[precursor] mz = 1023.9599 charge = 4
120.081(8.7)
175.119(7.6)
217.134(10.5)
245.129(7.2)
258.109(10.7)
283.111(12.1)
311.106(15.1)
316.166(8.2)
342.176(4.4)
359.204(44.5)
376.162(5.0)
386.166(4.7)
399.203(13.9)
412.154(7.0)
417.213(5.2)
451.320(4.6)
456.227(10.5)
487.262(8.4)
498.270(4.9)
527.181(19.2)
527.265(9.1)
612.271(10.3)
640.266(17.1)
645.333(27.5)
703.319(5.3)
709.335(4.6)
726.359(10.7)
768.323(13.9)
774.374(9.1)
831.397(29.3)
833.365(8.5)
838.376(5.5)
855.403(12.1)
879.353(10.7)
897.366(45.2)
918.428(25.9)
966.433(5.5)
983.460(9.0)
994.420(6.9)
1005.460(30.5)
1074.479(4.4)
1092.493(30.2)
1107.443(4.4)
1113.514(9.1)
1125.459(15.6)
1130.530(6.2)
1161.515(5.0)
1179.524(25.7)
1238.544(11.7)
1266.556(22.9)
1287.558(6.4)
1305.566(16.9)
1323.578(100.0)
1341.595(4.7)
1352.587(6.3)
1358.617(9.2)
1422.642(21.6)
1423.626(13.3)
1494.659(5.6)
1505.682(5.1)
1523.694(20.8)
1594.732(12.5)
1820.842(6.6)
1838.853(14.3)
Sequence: M(+15.99)YTDIQEPMLNAAQEQFGGNPFATVGSSSSSGEGTQPSR 0.99
Precursor mass error: -0.2 ppm; Matched intensity: 88%; Bonds covered: 28 of 38; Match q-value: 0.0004; Protein match: Ubiquilin 2 (Ubqln2, D4AA63); Residues: 283-321
Peak labels: 120.081 -> imm(F), 175.119 -> y1, 217.134 -> PF-CO internal, 245.129 -> PF internal, 258.109 -> QE internal, 283.111 -> a2, 311.106 -> b2, 316.166 -> PFA internal, 342.176 -> y3-NH3, 359.204 -> y3, 376.162 -> FGGN internal, 386.166 -> QEQ internal, 412.154 -> b3, 417.213 -> PFAT internal, 456.227 -> PMLN internal, 487.262 -> y4, 527.181 -> b4, 527.265 -> PMLNA internal, 612.271 -> a5, 640.266 -> b5, 645.333 -> y6, 703.319 -> y15-NH3 2+, 768.323 -> b6, 774.374 -> y7, 831.397 -> y8, 833.365 -> b7-CH4SO, 879.353 -> b7-H2O, 897.366 -> b7, 918.428 -> y9, 994.420 -> b8, 1005.460 -> y10, 1074.479 -> y11-H2O, 1092.493 -> y11, 1107.443 -> b9-H2O, 1125.459 -> b9, 1161.515 -> y12-H2O, 1179.524 -> y12, 1238.544 -> b10, 1266.556 -> y13, 1305.566 -> y14-H2O, 1323.578 -> y14, 1352.587 -> b11, 1422.642 -> y15, 1423.626 -> b12, 1494.659 -> b13, 1505.682 -> y16-H2O, 1523.694 -> y16, 1594.732 -> y17, 1820.842 -> y19-H2O, 1838.853 -> y19

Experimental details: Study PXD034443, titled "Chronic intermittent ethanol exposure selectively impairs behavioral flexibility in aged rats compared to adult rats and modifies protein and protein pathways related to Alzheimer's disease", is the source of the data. The sample is from Rattus norvegicus. Recorded for this sample: material: hippocampus; time: young adult (8 weeks old at start); tmt mix: ethanol gavage and water gavage rats; fraction: 15. The digest was prepared with trypsin. The experiment used Q Exactive HF as its mass spectrometer.